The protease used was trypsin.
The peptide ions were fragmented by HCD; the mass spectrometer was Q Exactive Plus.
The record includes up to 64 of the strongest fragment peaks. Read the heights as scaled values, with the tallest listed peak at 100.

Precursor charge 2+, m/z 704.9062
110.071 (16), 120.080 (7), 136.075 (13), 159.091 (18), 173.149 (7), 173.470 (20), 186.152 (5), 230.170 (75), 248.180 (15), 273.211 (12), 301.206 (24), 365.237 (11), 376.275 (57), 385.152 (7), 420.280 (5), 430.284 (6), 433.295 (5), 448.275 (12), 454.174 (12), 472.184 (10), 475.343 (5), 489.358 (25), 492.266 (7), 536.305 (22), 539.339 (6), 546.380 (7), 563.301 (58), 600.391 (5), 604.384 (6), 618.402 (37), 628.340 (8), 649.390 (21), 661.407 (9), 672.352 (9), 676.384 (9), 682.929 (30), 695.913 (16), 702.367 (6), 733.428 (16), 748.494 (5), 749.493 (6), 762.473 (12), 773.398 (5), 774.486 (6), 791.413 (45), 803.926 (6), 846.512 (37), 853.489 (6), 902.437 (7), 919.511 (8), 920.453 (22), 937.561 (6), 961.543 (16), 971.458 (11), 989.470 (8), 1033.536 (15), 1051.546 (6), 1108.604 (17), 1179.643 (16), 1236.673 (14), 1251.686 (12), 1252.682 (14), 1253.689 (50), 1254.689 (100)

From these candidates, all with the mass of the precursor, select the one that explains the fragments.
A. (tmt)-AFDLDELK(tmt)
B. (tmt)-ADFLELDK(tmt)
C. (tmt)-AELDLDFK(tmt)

Best fit: A

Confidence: 0.99
Annotated peaks: 376.275 y1, 489.358 y2, 618.402 y3, 733.428 y4, 846.512 y5, 961.543 y6, 1108.604 y7, 301.206 b1, 448.275 b2, 563.301 b3, 676.384 b4, 791.413 b5, 920.453 b6, 1033.536 b7, 600.391 y3-H2O, 773.398 b5-H2O, 902.437 b6-H2O, 273.211 a1, 420.280 a2, 120.080 imm. F, 230.170 tag ion